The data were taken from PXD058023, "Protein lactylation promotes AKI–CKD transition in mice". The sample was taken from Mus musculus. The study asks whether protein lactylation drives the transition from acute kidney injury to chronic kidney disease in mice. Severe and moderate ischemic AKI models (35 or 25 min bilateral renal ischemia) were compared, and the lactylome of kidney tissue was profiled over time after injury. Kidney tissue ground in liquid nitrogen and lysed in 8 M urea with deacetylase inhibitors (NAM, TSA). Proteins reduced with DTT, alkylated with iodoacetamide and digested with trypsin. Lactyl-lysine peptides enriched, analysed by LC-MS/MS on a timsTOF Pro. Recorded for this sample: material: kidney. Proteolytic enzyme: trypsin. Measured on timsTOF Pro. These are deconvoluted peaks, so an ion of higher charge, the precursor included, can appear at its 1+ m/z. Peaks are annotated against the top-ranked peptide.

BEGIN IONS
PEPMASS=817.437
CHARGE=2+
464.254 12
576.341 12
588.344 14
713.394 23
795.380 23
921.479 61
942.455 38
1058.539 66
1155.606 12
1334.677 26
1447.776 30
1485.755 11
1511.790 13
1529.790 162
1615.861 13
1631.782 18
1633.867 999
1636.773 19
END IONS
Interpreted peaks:
y10: 921.48
y11: 1058.54
y13: 1334.68
y14: 1447.78
b5: 576.34
b6: 713.39
y15-17: 1529.79
precursor: 1633.87
Proposed peptide: SVIYIHGGGW(+3.99)ALASAK [0.30]